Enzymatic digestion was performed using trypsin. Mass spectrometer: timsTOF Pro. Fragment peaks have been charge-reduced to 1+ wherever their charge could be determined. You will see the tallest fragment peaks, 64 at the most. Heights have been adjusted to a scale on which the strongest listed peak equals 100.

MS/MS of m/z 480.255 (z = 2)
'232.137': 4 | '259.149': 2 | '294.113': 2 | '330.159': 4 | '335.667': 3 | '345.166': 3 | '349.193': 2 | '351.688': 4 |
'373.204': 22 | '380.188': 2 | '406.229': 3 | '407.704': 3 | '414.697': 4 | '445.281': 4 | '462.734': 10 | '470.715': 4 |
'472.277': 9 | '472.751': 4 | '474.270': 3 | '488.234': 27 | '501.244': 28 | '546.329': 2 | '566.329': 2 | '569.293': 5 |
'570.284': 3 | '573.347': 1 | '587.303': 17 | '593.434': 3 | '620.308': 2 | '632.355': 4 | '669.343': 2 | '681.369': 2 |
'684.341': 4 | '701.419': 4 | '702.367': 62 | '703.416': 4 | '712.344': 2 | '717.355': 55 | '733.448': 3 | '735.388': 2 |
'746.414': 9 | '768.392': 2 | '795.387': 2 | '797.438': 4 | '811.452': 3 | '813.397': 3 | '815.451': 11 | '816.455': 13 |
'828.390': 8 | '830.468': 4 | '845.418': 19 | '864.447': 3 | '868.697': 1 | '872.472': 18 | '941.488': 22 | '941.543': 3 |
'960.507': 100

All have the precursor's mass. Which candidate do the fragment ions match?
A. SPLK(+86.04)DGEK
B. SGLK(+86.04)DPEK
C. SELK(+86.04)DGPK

SGLK(+86.04)DPEK, candidate B. Matched b and y ions by option: 2 for A, 9 for B and 2 for C.

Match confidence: 0.90
Fragment matches: y3 (373.204), y4 (488.234), y5 (702.367), y5 2+ (351.688), y6 (815.451), y7 (872.472), b4 (472.277), b5 (587.303), b7 (813.397), y6-H2O (797.438), b5-H2O (569.293), b7-H2O (795.387)